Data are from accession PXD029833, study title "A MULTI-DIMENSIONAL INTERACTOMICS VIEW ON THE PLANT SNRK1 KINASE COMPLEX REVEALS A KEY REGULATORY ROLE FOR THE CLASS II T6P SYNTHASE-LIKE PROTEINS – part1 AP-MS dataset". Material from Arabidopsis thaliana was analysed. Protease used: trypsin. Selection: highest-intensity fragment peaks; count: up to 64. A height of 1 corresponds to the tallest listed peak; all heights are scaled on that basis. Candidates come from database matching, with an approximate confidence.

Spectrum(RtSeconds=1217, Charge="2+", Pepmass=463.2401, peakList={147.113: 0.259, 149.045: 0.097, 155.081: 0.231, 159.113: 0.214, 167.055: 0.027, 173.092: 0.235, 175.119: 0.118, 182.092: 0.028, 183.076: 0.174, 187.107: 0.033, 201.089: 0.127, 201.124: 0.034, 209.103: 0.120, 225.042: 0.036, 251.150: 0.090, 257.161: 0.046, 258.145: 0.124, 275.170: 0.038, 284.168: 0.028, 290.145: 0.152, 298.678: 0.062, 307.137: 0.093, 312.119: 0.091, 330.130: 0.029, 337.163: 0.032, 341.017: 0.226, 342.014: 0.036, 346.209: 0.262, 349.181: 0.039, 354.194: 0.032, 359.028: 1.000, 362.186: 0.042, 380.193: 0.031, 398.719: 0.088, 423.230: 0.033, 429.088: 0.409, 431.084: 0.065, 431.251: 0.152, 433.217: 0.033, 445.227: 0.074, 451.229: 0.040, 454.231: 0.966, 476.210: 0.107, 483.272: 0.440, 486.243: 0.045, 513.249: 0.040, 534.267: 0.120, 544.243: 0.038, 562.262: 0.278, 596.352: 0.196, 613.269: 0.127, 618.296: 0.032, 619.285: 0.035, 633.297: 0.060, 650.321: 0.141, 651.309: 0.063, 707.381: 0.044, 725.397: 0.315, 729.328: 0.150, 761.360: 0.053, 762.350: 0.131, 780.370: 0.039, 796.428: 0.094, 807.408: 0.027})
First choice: EAELHAQK (near certain, 99%)
Elemental formula: C39H64N12O14
Theoretical neutral mass: 924.4665 Da
Matched intensity: 52%
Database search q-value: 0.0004
Observed mass: 924.466 Da
Order not shown by the fragments: none
Fragment ions:
454.231: parent-H2O^2+
483.272: y4
725.397: y6
562.262: b5-H2O
346.209: y3
147.113: y1
173.092: a2
596.352: y5
183.076: b2-H2O
762.350: b7-NH3
201.089: b2
258.145: y2-NH3
209.103: int. HA
796.428: y7
312.119: b3-H2O
251.150: int. LH
398.719: y7^2+
651.309: b6
298.678: y5^2+
633.297: b6-H2O
761.360: b7-H2O
257.161: y2-H2O
707.381: y6-H2O
451.229: int. AELH
275.170: y2
354.194: y6-H2O^2+
337.163: int. HAQ
380.193: int. ELH
330.130: b3